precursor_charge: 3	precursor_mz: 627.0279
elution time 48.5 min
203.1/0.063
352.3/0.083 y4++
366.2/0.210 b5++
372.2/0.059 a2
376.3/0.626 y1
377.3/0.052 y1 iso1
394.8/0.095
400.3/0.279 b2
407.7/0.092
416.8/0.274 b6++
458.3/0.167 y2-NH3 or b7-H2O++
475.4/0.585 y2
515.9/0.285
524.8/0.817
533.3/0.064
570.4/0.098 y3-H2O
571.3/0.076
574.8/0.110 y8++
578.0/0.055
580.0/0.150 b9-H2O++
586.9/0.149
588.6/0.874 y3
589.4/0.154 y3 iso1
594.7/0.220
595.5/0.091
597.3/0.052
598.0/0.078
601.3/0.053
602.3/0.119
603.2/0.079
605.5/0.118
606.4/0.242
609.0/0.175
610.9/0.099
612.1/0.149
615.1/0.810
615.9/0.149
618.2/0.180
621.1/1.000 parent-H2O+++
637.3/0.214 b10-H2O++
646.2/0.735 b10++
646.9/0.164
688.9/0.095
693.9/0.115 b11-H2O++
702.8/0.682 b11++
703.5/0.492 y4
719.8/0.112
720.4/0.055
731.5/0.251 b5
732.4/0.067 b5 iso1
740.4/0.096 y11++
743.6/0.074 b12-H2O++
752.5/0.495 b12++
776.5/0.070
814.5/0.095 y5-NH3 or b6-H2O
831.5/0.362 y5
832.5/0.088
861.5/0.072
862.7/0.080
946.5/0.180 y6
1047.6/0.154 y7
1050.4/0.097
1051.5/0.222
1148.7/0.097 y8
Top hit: [+229.1629]-GLPPHTTDQDLVK[+229.1629]
Confidence: very high
Modifications: a TMT 6/10/11-plex tag on the N-terminus and a TMT 6/10/11-plex tag on K13
Molecular formula: C78[13C]8H141N19[15N]2O25
Calculated monoisotopic mass: 1878.0617 Da
Backbone bonds with an ion: 9 of 12
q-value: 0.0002
Source protein: RNA-binding motif, single-stranded-interacting protein 1 (RBMS1, P29558)
Protein positions: 68-80
Neutral mass: 1878.062 Da
Residues the ladder does not order: G1-L2, P3-H5

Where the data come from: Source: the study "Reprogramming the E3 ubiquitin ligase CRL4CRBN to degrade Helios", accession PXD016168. Sample source (organism): Homo sapiens. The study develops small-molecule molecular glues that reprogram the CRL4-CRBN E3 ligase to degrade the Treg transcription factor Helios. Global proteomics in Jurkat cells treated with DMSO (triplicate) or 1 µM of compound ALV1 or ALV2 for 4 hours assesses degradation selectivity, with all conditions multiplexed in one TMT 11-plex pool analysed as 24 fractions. Sample details: run type: fraction series; strain: Jurkat; material: cells; health: T-cell acute lymphoblastic leukemia cell line; time: 4 hours; tmt channels: vehicle (DMSO) x3, ALV1 1 µM, ALV2 1 µM; fraction: 4. Enzymatic digestion was performed using trypsin. Fragment spectra were generated by CID and measured on Orbitrap Fusion Lumos. Fragment m/z values are accurate only to about 0.5.